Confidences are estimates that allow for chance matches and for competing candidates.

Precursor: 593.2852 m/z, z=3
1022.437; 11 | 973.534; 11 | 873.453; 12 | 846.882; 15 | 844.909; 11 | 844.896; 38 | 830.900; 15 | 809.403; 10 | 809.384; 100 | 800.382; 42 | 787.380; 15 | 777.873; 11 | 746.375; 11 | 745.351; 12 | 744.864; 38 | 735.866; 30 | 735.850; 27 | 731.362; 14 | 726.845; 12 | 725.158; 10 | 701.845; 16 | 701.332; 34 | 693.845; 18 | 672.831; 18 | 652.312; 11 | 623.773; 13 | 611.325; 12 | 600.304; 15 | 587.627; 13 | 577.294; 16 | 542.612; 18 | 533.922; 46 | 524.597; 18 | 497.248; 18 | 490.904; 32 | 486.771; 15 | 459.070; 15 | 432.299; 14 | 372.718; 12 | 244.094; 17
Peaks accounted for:
372.718,b6 2+
873.453,b7
486.771,b8 2+
672.831,b11 2+
701.332,b12 2+
744.864,b13 2+
809.384,b14 2+
844.896,b15 2+
735.850,b13-H2O 2+
800.382,b14-H2O 2+
244.094,internal-NE
Assignment: FHKAFLEVNEEGSEAA - 99%
PTMs: none | Share of listed intensity explained: 43%

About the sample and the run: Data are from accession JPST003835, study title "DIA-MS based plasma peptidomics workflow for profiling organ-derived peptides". organism=Mus musculus. No protease digestion was performed before the peptides were measured. The measurements were made on timsTOF HT.